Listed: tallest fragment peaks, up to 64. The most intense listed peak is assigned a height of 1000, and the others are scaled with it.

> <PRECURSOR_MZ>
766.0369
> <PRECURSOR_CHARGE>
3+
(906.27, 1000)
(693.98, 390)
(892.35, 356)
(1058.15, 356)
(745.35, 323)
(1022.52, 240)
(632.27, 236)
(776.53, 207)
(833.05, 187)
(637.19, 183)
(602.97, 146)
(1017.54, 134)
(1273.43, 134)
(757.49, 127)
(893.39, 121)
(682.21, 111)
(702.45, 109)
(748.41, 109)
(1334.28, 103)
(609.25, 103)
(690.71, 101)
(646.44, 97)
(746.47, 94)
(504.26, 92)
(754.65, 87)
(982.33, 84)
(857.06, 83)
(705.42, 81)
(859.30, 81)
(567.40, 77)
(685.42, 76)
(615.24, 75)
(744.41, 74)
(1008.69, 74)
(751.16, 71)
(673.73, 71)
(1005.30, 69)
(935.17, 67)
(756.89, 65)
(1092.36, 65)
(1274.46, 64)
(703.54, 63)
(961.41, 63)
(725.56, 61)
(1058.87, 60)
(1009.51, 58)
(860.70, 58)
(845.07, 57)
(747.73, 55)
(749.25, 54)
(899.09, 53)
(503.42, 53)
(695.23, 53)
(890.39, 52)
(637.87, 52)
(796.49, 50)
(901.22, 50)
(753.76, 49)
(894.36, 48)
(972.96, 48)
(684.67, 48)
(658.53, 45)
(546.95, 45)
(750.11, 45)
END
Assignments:
| m/z | ion |
|---|---|
| 693.98 | b15-H2O^2 |
| 892.35 | y7 |
| 1058.15 | b21^2 |
| 745.35 | y6 |
| 1022.52 | b20^2 |
| 632.27 | y5 |
| 776.53 | b16^2 |
| 833.05 | b17^2 |
| 637.19 | b14-H2O^2 |
| 602.97 | b13^2 |
| 1017.54 | y20^2 |
| 893.39 | y7 iso1 |
| 646.44 | b14^2 |
| 746.47 | y6 iso1 |
| 504.26 | y4 |
| 982.33 | y19^2 |
| 705.42 | b7 |
| 567.40 | b12^2 |
| 615.24 | y5-NH3 |
| 744.41 | b8-H2O |
| 961.41 | b10 |
| 860.70 | y16^2 |
| 890.39 | b9 |
| 796.49 | y15^2 |
| 546.95 | y9^2 |
Best match: YVAGSVQGQAGDASLFIQNHAY
ID confidence: 99%
Also possible: none
Molecular formula: C102H150N28O33
Calculated monoisotopic mass: 2295.0920 Da
Error: -1.4 ppm
Matched intensity: 51%
Protein's organism: Bemisia tabaci
Measured neutral mass: 2295.089 Da
Order not shown by the fragments: Y1-V2, G4-V6, G8-Q9, G11-D12, N19-H20

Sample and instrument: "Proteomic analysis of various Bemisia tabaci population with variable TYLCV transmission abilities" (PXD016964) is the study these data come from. Sample source (organism): Bemisia tabaci. Experimental condition: material: whole adult insects; medium: cotton seedlings. Digestion protease: trypsin. Acquired on LTQ Orbitrap Velos. Fragment masses are of low resolution, good to about 0.5 m/z.